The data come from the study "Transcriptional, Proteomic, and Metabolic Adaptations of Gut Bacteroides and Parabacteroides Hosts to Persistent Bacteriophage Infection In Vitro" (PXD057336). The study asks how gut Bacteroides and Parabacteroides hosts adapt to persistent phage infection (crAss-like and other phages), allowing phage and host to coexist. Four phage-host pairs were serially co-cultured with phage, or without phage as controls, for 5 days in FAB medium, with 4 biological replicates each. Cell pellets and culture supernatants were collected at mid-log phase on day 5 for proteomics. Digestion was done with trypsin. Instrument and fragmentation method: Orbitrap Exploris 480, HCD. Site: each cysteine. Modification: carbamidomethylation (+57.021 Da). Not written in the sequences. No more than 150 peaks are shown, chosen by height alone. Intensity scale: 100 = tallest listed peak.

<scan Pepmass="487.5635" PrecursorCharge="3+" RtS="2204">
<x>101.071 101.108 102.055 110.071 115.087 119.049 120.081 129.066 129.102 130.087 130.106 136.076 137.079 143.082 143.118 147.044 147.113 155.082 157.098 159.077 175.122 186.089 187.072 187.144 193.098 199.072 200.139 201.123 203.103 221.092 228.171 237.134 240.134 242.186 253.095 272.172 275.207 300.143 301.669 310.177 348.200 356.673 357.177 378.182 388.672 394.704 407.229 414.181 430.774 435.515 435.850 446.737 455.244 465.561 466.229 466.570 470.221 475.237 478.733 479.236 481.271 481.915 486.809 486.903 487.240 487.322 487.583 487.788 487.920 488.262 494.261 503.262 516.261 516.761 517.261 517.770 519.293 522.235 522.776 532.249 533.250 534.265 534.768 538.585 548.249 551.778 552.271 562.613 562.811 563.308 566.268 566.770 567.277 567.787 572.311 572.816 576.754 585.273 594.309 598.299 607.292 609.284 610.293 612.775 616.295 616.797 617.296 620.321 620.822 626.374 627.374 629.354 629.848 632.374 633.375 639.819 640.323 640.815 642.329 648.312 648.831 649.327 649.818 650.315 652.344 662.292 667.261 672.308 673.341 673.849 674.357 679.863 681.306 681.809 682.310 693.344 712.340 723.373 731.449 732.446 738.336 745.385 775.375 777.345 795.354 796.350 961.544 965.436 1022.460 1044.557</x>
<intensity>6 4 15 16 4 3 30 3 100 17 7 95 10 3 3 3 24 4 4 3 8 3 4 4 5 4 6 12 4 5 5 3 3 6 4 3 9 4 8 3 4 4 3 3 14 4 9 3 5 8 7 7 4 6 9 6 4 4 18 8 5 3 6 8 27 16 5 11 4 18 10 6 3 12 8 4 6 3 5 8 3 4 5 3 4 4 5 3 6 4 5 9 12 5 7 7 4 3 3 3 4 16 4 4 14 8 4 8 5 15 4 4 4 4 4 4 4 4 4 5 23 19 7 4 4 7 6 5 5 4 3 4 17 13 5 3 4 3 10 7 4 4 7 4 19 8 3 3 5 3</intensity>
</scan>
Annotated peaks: [(101.071, "imm Q"), (101.108, "imm K"), (102.055, "imm E"), (129.102, "y1-18"), (130.087, "y1-17"), (130.106, "y1-18 iso1"), (136.076, "imm Y"), (137.079, "imm Y iso1"), (147.113, "y1"), (228.171, "b2"), (310.177, "y2"), (407.229, "y3"), (466.229, "p-64(3+)"), (494.261, "y4"), (519.293, "b4"), (609.284, "y5"), (648.312, "b5-18"), (681.306, "y11(2+)"), (681.809, "y11(2+) iso1"), (682.310, "y11(2+) iso2"), (738.336, "y6"), (777.345, "y7-18"), (795.354, "y7")]
Proposed sequence: VKQYM[Oxidation]GEDSPYK
How sure: 99%
PTMs: oxidation on M5
Elemental formula: C64H97N15O22S
Explained intensity: 34%
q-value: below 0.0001
Observed mass: 1459.669 Da
Stretches of unproven order: Q3-Y4